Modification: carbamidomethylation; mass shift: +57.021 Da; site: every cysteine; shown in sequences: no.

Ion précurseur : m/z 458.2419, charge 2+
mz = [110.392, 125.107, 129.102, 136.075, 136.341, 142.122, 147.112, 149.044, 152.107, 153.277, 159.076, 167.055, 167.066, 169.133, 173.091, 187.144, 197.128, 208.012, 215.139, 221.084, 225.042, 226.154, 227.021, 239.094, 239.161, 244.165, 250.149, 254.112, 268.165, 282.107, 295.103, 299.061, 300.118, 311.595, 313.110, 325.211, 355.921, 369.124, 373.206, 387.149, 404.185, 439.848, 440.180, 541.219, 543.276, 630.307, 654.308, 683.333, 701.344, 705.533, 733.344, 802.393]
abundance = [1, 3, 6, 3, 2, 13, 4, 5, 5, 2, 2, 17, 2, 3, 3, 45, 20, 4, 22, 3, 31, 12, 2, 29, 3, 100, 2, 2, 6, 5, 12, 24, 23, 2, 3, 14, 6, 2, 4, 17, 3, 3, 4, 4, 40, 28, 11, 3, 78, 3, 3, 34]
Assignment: LTASPSDPK
Conf.: 0.99
Competing matches: none
Mods: none | From protein: Putative Polycomb group protein ASXL2 (ASXL2, Q76L83) | Protein positions: 392-400 | Organism: Homo sapiens | Residues the ladder does not order: P5-D7
Peak identities: y1-H2O at 129.102, y1 at 147.112, internal AS at 159.076, internal TA at 173.091, a2 at 187.144, b2-H2O at 197.128, b2 at 215.139, y2-H2O at 226.154, y2 at 244.165, b3-H2O at 268.165, internal PSD-H2O at 282.107, internal PSD at 300.118, b4 at 373.206, internal SPSD at 387.149, y5 at 543.276, y6 at 630.307, b7-H2O at 654.308, y7-H2O at 683.333, y7 at 701.344, y8 at 802.393

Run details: Origin (species): Homo sapiens. Enzyme: trypsin. These are HCD spectra.